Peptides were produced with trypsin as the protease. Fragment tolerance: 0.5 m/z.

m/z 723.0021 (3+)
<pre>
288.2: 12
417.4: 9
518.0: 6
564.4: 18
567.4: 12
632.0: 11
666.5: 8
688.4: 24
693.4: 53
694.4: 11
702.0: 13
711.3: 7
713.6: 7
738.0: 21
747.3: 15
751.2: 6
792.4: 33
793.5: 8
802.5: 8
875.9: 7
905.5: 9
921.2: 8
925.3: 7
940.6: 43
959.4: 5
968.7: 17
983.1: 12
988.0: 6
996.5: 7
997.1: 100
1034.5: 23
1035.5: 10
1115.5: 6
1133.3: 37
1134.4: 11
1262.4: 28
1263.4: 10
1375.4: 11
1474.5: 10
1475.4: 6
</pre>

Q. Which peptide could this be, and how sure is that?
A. ADM(ox)VDDEELVELVEM(ox)EIR
Est. probability: 99%
Competing matches: none close

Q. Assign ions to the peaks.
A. 288.2 y2; 417.4 y3; 564.4 y4; 693.4 y5; 792.4 y6; 905.5 y7; 1034.5 y8; 921.2 b8; 1262.4 b11; 632.0 b11 2+; 1375.4 b12; 1474.5 b13; 738.0 b13 2+; 802.5 b14 2+; 875.9 b15 2+; 940.6 b16 2+; 997.1 b17 2+; 988.0 b17-H2O 2+; 567.4 y9 2+ or b10 2+; 688.4 y11 2+ or b12 2+; 1133.3 b10 or y9; 694.4 y5 iso1; 793.5 y6 iso1; 1035.5 y8 iso1; 1263.4 b11 iso1; 1475.4 b13 iso1

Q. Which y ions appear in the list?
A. y2, y3, y4, y5, y6, y7 and y8.

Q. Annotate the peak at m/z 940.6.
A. Identity of m/z 940.6: b16 2+ - the first 16 residues (ADMVDDEELVELVEME), charge 2+.